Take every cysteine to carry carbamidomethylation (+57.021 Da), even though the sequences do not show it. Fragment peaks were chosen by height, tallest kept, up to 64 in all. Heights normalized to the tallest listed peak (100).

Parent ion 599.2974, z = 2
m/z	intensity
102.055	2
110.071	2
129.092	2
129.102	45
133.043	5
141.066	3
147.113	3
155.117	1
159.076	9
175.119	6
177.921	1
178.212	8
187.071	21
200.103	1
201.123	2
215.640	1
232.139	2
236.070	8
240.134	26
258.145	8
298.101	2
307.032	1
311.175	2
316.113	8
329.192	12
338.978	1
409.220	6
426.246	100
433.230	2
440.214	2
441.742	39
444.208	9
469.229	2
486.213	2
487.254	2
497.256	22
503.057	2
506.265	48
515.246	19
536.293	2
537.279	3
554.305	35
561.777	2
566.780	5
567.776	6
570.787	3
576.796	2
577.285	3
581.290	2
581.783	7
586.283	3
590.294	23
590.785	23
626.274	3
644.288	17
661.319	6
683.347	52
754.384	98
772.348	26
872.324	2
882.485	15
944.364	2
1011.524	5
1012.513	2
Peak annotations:
* 175.119 = y1
* 232.139 = y2
* 329.192 = y3
* 426.246 = y4
* 554.305 = y5
* 683.347 = y6
* 754.384 = y7
* 882.485 = y8
* 441.742 = y8++
* 1011.524 = y9
* 506.265 = y9++
* 570.787 = y10++
* 187.071 = b2
* 316.113 = b3
* 444.208 = b4
* 515.246 = b5
* 644.288 = b6
* 772.348 = b7
* 409.220 = y4-NH3
* 537.279 = y5-NH3
* 433.230 = y8-NH3++
* 497.256 = y9-H2O++
* 561.777 = y10-H2O++
* 298.101 = b3-H2O
* 626.274 = b6-H2O
* 159.076 = a2
* 487.254 = a5
* 590.294 = precursor-H2O++
* 590.785 = precursor-NH3++
* 240.134 = internal EK-H2O
* 258.145 = internal EK
* 102.055 = immonium E
* 1012.513 = y9 isotope
Interpretation: GEEKAEQPPGR [very strong, 99%]
Mods: none | Chemical formula: C49H80N16O19 | Monoisotopic mass: 1196.5786 Da | Share of listed intensity explained: 83% | Bond coverage: 10 of 10 | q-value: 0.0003 | Measured neutral mass: 1196.580 Da

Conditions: Synthetic tryptic peptide pools, 1 h LC gradient, Orbitrap Fusion Lumos, DDA with HCD, ion trap CID, ETD fragmentation methods. Sample conditions: run type: standard; material: synthetic tryptic peptide pool. Fragmentation was done with HCD. Material: synthetic peptides.